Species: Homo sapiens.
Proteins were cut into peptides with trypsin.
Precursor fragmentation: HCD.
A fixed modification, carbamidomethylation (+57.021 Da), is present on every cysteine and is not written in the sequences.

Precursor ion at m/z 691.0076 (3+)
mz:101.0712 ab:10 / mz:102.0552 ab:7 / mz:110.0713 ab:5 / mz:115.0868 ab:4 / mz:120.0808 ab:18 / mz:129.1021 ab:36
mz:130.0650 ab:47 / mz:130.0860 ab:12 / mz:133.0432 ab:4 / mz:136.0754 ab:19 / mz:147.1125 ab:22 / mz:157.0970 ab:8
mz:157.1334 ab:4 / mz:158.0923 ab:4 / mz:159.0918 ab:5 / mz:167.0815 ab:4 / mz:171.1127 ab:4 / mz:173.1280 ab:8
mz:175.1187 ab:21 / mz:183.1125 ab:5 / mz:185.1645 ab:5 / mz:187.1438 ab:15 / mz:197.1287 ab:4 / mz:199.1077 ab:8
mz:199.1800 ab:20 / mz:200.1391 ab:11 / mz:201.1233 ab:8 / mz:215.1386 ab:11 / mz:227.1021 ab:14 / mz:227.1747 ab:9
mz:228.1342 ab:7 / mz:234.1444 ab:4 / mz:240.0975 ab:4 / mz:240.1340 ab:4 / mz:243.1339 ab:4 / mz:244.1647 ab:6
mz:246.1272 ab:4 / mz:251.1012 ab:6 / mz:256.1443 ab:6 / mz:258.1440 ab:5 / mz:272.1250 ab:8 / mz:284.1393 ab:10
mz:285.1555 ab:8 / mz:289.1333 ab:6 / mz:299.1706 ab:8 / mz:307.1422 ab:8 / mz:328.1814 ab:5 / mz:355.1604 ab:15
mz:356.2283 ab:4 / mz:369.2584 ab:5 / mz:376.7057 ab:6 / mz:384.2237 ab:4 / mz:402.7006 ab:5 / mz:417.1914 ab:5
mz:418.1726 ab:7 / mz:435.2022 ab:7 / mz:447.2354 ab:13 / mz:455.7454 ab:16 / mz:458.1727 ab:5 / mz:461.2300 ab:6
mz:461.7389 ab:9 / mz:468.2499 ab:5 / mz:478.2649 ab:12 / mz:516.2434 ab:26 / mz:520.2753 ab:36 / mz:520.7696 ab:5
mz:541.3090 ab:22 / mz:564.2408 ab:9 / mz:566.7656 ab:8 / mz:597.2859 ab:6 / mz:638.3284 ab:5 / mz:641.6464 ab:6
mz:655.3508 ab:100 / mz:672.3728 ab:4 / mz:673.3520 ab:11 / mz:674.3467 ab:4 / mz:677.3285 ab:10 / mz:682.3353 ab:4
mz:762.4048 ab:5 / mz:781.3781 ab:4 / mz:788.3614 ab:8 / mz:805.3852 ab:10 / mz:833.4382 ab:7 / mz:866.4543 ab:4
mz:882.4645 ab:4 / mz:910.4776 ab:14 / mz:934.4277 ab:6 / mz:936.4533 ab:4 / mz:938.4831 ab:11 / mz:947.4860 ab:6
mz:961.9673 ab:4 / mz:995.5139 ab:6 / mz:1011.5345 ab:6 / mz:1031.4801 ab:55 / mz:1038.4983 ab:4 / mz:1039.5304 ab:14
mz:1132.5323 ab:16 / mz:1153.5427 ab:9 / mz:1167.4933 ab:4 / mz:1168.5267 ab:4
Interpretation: RVIGDNPWTPEQLEQCK via the M+1 peak
ID confidence: strong
Alternatives: -
Formula: C89H140N26O29S
Matched intensity: 53%
Precursor neutral mass: 2070.001 Da (M+1 peak)
Peak labels:
  655.3508 b6
  1031.4801 y8
  129.1021 y1-H2O
  516.2434 y8++
  147.1125 y1
  541.3090 b5
  120.0808 b2-NH3++
  1132.5323 y9
  355.1604 int(PEQ)
  1039.5304 b9
  227.1021 int(PE)
  130.0860 y1-NH3
  938.4831 b8
  215.1386 int(LE-CO)
  101.0712 imm(Q)
  805.3852 y6
  284.1393 int(PW)
  677.3285 y5
  564.2408 y4
  199.1077 int(TP)
  566.7656 y9++
  307.1422 y2
  788.3614 y6-NH3
  102.0552 imm(E)
  435.2022 y3
  418.1726 y3-NH3
  934.4277 y7
  461.2300 b8-NH3++
  256.1443 int(PW-CO)
  376.7057 b7++
  289.1333 y2-H2O
  597.2859 int(PEQLE)
  1011.5345 a9
  328.1814 b6++
  159.0918 imm(W)
  638.3284 b6-NH3
  417.1914 y3-H2O
  369.2584 b3
  243.1339 int(LE)
  171.1127 int(IG)
  133.0432 imm(C(cam))